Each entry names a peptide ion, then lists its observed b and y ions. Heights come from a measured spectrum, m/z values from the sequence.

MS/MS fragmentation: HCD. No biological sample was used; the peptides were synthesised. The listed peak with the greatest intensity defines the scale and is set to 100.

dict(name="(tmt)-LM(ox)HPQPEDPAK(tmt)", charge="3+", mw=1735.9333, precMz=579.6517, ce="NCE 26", ms2={272.686: (5.0, "y3(2+)"), 314.178: (3.0, "b3(2+)"), 330.200: (2.0, "y4(2+)"), 362.704: (3.0, "b4(2+)"), 376.276: (4.0, "y1"), 426.734: (100.0, "b5(2+)"), 443.248: (56.0, "y6(2+)"), 447.313: (3.0, "y2"), 490.290: (3.0, "b2"), 539.781: (12.0, "b7(2+)"), 544.366: (61.0, "y3"), 555.803: (44.0, "y8(2+)"), 597.295: (47.0, "b8(2+)"), 627.349: (52.0, "b3"), 659.393: (14.0, "y4"), 852.460: (27.0, "b5"), 885.488: (79.0, "y6"), 1013.547: (1.0, "y7"), 1193.582: (2.0, "b8")})

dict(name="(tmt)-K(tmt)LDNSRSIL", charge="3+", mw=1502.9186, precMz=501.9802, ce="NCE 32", ms2={132.102: (12.5, "y1"), 245.186: (3.1, "y2"), 294.218: (15.6, "b1(2+)"), 350.760: (9.4, "b2(2+)"), 408.273: (100.0, "b3(2+)"), 465.295: (18.8, "b4(2+)"), 508.811: (12.5, "b5(2+)"), 575.351: (6.2, "y5"), 689.394: (46.9, "y6"), 804.421: (9.4, "y7"), 917.505: (12.5, "y8")})

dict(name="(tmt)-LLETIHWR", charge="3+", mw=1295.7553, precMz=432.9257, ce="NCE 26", ms2={175.119: (10.0, "y1"), 249.632: (59.0, "y3(2+)"), 306.174: (12.0, "y4(2+)"), 343.254: (11.0, "b1"), 356.698: (14.0, "y5(2+)"), 361.198: (39.0, "y2"), 456.338: (26.0, "b2"), 468.789: (7.0, "b6(2+)"), 477.761: (2.0, "y7(2+)"), 498.257: (100.0, "y3"), 561.829: (1.0, "b7(2+)"), 585.381: (46.0, "b3"), 611.341: (17.0, "y4"), 686.429: (65.0, "b4"), 712.389: (13.0, "y5"), 799.513: (20.0, "b5"), 841.432: (3.0, "y6"), 954.516: (1.0, "y7")})

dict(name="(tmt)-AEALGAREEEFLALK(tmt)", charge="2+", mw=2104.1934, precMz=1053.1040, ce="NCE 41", ms2={301.207: (24.0, "b1"), 376.276: (100.0, "y1"), 430.250: (34.0, "b2"), 489.360: (28.0, "y2"), 501.287: (43.0, "b3"), 560.397: (23.0, "y3"), 614.371: (26.0, "b4"), 671.393: (17.0, "b5"), 673.481: (9.0, "y4"), 716.867: (8.0, "b11(2+)"), 742.430: (17.0, "b6"), 773.409: (10.0, "b12(2+)"), 808.928: (11.0, "b13(2+)"), 838.483: (12.0, "y13(2+)"), 898.531: (6.0, "b7"), 1156.616: (11.0, "b9")})

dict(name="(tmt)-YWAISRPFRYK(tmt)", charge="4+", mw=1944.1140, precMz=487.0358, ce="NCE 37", ms2={313.859: (2.9, "y5(3+)"), 348.224: (2.9, "y3(2+)"), 376.276: (60.3, "y1"), 393.234: (41.2, "b1"), 456.277: (5.9, "y9(3+)"), 469.601: (23.5, "b9(3+)"), 470.284: (70.6, "y5(2+)"), 503.787: (14.7, "b6(2+)"), 518.303: (20.6, "y10(3+)"), 539.339: (33.8, "y2"), 552.314: (4.4, "b7(2+)"), 579.313: (61.8, "b2"), 591.851: (8.8, "y7(2+)"), 650.350: (100.0, "b3"), 683.911: (10.3, "y9(2+)"), 763.434: (17.7, "b4"), 776.951: (11.8, "y10(2+)"), 785.430: (5.9, "b10(2+)"), 850.466: (4.4, "b5"), 939.561: (5.9, "y5")})

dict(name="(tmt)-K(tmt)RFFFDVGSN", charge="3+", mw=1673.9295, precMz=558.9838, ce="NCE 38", ms2={133.061: (47.0, "y1"), 220.093: (13.0, "y2"), 277.114: (2.0, "y3"), 372.268: (3.0, "b2(2+)"), 445.802: (1.0, "b3(2+)"), 519.337: (3.0, "b4(2+)"), 592.871: (5.0, "b5(2+)"), 650.384: (100.0, "b6(2+)"), 699.919: (7.0, "b7(2+)"), 728.429: (20.0, "b8(2+)"), 771.945: (3.0, "b9(2+)")})

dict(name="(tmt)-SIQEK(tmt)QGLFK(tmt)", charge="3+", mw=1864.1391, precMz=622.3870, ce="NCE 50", ms2={317.202: (100.0, "b1"), 376.276: (39.0, "y1"), 430.286: (43.0, "b2"), 522.826: (4.0, "b5(2+)"), 523.344: (34.0, "y2"), 558.345: (45.0, "b3"), 586.856: (5.0, "b6(2+)"), 615.366: (10.0, "b7(2+)"), 636.428: (7.0, "y3"), 671.908: (1.0, "b8(2+)"), 687.387: (31.0, "b4"), 693.450: (20.0, "y4"), 821.508: (8.0, "y5")})

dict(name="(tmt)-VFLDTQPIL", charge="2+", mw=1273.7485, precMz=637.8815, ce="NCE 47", ms2={132.102: (1.0, "y1"), 245.186: (9.0, "y2"), 329.239: (69.0, "b1"), 342.239: (5.0, "y3"), 476.307: (86.0, "b2"), 589.391: (38.0, "b3"), 704.418: (100.0, "b4"), 805.466: (14.0, "b5"), 933.524: (5.0, "b6")})

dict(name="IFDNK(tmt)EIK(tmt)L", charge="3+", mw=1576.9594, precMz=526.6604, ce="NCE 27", ms2={261.160: (14.0, "b2"), 376.187: (5.0, "b3"), 424.247: (9.0, "b5(2+)"), 488.769: (13.0, "b6(2+)"), 489.360: (48.0, "y2"), 490.230: (2.0, "b4"), 544.876: (9.0, "y5(2+)"), 545.311: (3.0, "b7(2+)"), 601.897: (19.0, "y6(2+)"), 602.444: (16.0, "y3"), 659.411: (100.0, "y7(2+)"), 723.940: (4.0, "b8(2+)"), 731.486: (17.0, "y4"), 732.945: (40.0, "y8(2+)"), 976.530: (3.0, "b6")})

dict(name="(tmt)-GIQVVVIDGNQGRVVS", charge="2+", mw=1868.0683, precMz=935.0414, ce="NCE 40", ms2={205.118: (2.0, "y2"), 287.192: (70.0, "b1"), 400.276: (57.0, "b2"), 460.288: (2.0, "y4"), 517.309: (6.0, "y5"), 528.334: (100.0, "b3"), 627.403: (64.0, "b4"), 645.368: (4.0, "y6"), 726.471: (51.0, "b5"), 759.411: (2.0, "y7"), 783.452: (7.0, "b13(2+)"), 816.432: (94.0, "y8"), 825.540: (29.0, "b6"), 832.986: (2.0, "b14(2+)"), 931.459: (5.0, "y9"), 938.624: (7.0, "b7"), 1044.543: (6.0, "y10"), 1053.651: (8.0, "b8"), 1110.672: (3.0, "b9"), 1143.612: (8.0, "y11"), 1242.680: (9.0, "y12"), 1341.749: (2.0, "y13"), 1469.807: (2.0, "y14")})

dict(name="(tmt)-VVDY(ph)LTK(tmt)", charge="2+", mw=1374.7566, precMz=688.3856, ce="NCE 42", ms2={329.239: (100.0, "b1"), 376.276: (59.0, "y1"), 428.307: (35.0, "b2"), 477.323: (42.0, "y2"), 543.334: (99.0, "b3"), 590.407: (20.0, "y3"), 786.364: (24.0, "b4"), 833.437: (20.0, "y4"), 899.448: (11.0, "b5"), 948.464: (12.0, "y5"), 1000.495: (3.0, "b6"), 1047.532: (14.0, "y6")})

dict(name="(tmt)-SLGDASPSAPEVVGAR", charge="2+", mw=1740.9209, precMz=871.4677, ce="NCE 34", ms2={175.119: (19.0, "y1"), 246.156: (3.0, "y2"), 303.178: (8.0, "y3"), 317.202: (39.0, "b1"), 402.246: (6.0, "y4"), 430.286: (23.0, "b2"), 487.308: (10.0, "b3"), 501.314: (24.0, "y5"), 602.335: (100.0, "b4"), 673.372: (24.0, "b5"), 727.410: (21.0, "y7"), 760.404: (48.0, "b6"), 798.447: (5.0, "y8"), 857.457: (1.0, "b7"), 885.479: (4.0, "y9"), 944.489: (12.0, "b8"), 982.532: (42.0, "y10"), 1015.526: (29.0, "b9"), 1069.564: (21.0, "y11"), 1140.601: (68.0, "y12"), 1241.621: (9.0, "b11"), 1255.628: (6.0, "y13"), 1312.649: (20.0, "y14"), 1340.690: (4.0, "b12"), 1425.733: (9.0, "y15"), 1439.758: (2.0, "b13")})

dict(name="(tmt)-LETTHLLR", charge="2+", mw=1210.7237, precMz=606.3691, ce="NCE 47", ms2={175.119: (100.0, "y1"), 288.203: (12.0, "y2"), 343.254: (28.0, "b1"), 401.287: (8.0, "y3"), 406.229: (7.0, "b5(2+)"), 472.297: (34.0, "b2"), 538.346: (9.0, "y4"), 573.345: (38.0, "b3"), 674.392: (58.0, "b4"), 740.441: (11.0, "y6"), 811.451: (9.0, "b5"), 869.484: (6.0, "y7")})